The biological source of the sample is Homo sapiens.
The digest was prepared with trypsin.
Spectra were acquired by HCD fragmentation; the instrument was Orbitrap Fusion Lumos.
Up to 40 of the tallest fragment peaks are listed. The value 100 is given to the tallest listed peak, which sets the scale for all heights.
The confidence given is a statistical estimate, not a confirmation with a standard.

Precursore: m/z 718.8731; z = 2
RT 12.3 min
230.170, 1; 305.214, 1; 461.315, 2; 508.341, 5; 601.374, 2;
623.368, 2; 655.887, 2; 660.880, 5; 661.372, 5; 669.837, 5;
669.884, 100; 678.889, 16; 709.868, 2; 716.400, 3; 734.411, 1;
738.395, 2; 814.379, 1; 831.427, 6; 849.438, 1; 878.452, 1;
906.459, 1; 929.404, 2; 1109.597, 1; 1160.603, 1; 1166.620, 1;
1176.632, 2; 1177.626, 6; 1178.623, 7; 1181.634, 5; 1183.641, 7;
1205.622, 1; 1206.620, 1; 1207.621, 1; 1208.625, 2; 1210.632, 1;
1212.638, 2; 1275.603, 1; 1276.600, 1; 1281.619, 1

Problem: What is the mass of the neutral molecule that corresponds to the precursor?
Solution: 1435.732 Da, obtained as 2 × (m/z − 1.00728).

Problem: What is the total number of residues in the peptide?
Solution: Length: 7 residues.

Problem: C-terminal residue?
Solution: Lysine (K)

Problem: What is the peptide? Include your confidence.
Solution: (tmtpro)-RAS(ph)DDGK(tmtpro) 99%

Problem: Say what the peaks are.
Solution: 508.341 -> y2+ | 623.368 -> y3+ | 738.395 -> y4+ | 461.315 -> b1+ | 814.379 -> b4+ | 929.404 -> b5+ | 878.452 -> y6-H3PO4+ | 601.374 -> b3-H3PO4+ | 716.400 -> b4-H3PO4+ | 831.427 -> b5-H3PO4+ | 669.884 -> p-H3PO4++ | 709.868 -> p-H2O++ | 305.214 -> cleaved tag

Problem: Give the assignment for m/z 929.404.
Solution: The signal at m/z 929.404 is annotated b5+: the first 5 residues (RASDD), charge 1+.